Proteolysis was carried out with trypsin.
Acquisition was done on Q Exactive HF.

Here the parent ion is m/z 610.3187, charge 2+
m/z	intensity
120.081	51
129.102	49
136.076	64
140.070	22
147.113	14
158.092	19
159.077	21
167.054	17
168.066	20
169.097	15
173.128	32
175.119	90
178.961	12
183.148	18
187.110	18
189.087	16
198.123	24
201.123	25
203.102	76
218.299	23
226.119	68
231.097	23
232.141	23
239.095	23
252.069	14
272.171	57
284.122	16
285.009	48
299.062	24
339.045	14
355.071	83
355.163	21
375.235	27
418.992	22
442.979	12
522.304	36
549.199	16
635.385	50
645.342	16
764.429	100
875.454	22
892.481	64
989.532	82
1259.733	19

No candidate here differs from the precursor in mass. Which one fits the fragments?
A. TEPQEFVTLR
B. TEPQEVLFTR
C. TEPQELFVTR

Option C: TEPQELFVTR. Count of matched b and y ions: 6 for A, 6 for B and 8 for C.

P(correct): 0.99
Fragment assignments:
764.429: y6
175.119: y1
989.532: y8
203.102: a2
226.119: int(PQ)
892.481: y7
120.081: imm F
635.385: y5
522.304: y4
173.128: int(VT-CO)
375.235: y3
201.123: int(VT)
198.123: int(PQ-CO)
231.097: b2
875.454: y7-NH3
355.163: int(EPQ)
158.092: y1-NH3